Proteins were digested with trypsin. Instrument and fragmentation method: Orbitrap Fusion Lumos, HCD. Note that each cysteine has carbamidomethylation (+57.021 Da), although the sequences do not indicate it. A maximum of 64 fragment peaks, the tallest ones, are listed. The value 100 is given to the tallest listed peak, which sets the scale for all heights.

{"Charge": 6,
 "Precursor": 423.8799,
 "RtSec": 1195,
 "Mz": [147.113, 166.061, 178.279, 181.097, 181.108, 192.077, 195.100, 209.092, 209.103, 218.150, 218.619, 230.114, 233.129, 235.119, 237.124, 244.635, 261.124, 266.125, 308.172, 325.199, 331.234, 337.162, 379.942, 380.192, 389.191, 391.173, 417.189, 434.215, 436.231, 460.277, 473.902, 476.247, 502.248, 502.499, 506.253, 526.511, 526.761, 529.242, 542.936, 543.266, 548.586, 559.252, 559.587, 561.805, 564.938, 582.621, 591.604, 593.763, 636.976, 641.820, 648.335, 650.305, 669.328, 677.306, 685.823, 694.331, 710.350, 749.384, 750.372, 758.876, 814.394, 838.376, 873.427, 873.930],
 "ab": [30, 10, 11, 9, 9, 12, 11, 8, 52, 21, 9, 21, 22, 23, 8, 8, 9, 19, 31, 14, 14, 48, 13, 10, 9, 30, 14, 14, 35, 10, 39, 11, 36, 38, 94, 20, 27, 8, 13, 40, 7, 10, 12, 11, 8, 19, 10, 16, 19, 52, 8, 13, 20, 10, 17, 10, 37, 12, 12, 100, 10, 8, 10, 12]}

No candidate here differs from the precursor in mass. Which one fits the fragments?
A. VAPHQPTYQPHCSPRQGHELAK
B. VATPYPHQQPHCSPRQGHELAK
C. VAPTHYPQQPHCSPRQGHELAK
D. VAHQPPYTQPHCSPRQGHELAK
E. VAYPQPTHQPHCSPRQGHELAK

(D)

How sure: 0.99
Ion assignments:
y1 +K	147.113
y2 +A	218.150
y3 +L	331.234
y4 +E	460.277
y10^2+	561.805
y11^2+ +C	641.820
y12^2+ +H	710.350
y12^3+	473.902
y13^2+ +P	758.876
y13^3+	506.253
y15^2+ +TQ	873.427
y15^3+	582.621
y16^3+ +Y	636.976
y17^3+ +P	669.328
b3 +VAH	308.172
b4 +Q	436.231
b4^2+	218.619
y14-17^2+	814.394
internal AH-28	181.108
internal AH	209.103
internal TQ	230.114
internal PY-28	233.129
internal PH	235.119
internal PY	261.124
internal HQ	266.125
internal AHQ	337.162
internal HEL	380.192
internal AHQP	434.215
y15^2+ M+1	873.930